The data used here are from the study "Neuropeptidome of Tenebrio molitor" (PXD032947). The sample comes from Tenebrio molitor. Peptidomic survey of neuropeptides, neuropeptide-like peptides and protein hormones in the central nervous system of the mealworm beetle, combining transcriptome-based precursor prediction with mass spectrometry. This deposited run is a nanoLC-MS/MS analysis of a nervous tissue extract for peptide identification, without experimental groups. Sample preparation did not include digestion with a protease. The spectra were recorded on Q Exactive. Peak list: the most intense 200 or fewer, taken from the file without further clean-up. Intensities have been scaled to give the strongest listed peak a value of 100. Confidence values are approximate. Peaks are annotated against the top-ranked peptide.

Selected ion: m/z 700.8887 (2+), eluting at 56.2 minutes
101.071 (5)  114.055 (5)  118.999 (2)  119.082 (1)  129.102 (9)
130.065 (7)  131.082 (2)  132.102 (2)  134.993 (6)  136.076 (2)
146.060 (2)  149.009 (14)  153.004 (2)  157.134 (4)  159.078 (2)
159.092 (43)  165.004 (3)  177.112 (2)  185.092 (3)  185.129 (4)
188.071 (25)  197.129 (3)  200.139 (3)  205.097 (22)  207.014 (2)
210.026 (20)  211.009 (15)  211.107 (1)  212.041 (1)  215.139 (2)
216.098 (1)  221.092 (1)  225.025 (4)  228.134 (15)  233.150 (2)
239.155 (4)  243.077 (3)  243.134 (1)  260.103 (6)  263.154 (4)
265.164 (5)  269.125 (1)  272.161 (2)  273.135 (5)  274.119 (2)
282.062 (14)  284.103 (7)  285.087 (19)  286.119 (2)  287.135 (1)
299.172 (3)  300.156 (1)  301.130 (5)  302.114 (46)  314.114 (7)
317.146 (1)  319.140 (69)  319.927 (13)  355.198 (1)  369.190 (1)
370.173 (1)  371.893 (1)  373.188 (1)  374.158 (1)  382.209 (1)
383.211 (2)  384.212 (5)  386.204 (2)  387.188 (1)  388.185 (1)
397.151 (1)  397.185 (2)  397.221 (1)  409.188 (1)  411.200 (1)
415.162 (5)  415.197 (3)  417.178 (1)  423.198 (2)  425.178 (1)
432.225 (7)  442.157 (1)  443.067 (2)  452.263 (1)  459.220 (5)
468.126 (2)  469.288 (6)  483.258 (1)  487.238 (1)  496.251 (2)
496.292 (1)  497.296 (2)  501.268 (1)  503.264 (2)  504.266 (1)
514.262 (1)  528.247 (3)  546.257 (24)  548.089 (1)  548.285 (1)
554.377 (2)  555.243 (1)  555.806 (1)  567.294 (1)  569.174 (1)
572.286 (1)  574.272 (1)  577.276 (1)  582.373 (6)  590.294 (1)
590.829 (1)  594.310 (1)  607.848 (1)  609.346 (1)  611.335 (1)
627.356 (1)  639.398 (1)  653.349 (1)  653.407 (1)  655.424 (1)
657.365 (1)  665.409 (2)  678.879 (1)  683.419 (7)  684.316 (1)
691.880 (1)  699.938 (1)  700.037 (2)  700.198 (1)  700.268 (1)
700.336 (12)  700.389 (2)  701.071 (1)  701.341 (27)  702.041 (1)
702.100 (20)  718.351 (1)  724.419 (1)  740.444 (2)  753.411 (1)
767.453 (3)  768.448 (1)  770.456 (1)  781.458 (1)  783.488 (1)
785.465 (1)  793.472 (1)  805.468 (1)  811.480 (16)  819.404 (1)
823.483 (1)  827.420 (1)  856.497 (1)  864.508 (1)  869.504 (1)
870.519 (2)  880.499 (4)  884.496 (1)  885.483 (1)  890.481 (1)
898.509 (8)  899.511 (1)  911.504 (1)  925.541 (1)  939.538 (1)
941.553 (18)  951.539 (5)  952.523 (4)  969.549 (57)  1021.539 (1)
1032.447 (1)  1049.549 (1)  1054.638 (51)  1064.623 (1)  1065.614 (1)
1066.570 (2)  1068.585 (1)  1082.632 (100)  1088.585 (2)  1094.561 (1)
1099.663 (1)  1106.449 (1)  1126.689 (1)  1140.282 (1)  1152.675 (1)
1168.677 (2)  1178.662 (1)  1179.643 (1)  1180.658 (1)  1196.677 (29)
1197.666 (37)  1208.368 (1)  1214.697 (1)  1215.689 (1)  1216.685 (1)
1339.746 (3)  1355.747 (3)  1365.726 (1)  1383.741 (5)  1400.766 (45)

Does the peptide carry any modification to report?
Yes, this peptide has acetylation on the N-terminus.

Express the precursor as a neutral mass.
The neutral mass is 1399.763 Da, from (m/z − 1.00728) × 2.

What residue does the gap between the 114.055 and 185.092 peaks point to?
For a gap of 71.037, the match is alanine (A), with residue mass 71.037.

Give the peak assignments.
m/z 101.071: imm. Q
m/z 114.055: b1
m/z 131.082: internal SA-CO
m/z 157.134: internal AI-CO
m/z 159.078: internal SA
m/z 159.092: imm. W
m/z 185.092: b2
m/z 185.129: internal AI
m/z 197.129: internal IT-H2O
m/z 200.139: internal AK
m/z 205.097: y1
m/z 215.139: internal IT
m/z 216.098: internal QS
m/z 228.134: internal IN
m/z 269.125: internal QSA-H2O
m/z 272.161: internal SAI
m/z 287.135: internal QSA
m/z 299.172: internal AIN
m/z 301.130: y2-H2O
m/z 302.114: y2-NH3
m/z 317.146: internal TQS
m/z 319.140: y2
m/z 386.204: internal SAIN
m/z 388.185: internal TQSA
m/z 415.197: y3-NH3
m/z 432.225: y3
m/z 452.263: b4-NH3
m/z 469.288: b4
m/z 503.264: y4
m/z 504.266: y4 M+1
m/z 554.377: a5
m/z 572.286: y5-H2O
m/z 582.373: b5
m/z 590.294: y5
m/z 655.424: a6
m/z 665.409: b6-H2O
m/z 683.419: b6
m/z 691.880: precursor-H2O++
m/z 718.351: y6
m/z 783.488: a7
m/z 793.472: b7-H2O
m/z 811.480: b7
m/z 819.404: y7
m/z 870.519: a8
m/z 880.499: b8-H2O
m/z 898.509: b8
m/z 899.511: b8 M+1
m/z 941.553: a9
m/z 951.539: b9-H2O
m/z 952.523: b9-NH3
m/z 969.549: b9
m/z 1054.638: a10
m/z 1064.623: b10-H2O
m/z 1082.632: b10
m/z 1088.585: y9
m/z 1168.677: a11
m/z 1178.662: b11-H2O
m/z 1179.643: b11-NH3
m/z 1196.677: b11
m/z 1400.766: precursor

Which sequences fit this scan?
[+42.0106]-AAKRITQSAINW
Estimated probability: 95%

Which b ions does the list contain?
b1, b2, b4, b5, b6, b7, b8, b9, b10 and b11.

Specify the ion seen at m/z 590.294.
The signal at m/z 590.294 is annotated y5: the last 5 residues (SAINW), charge 1+.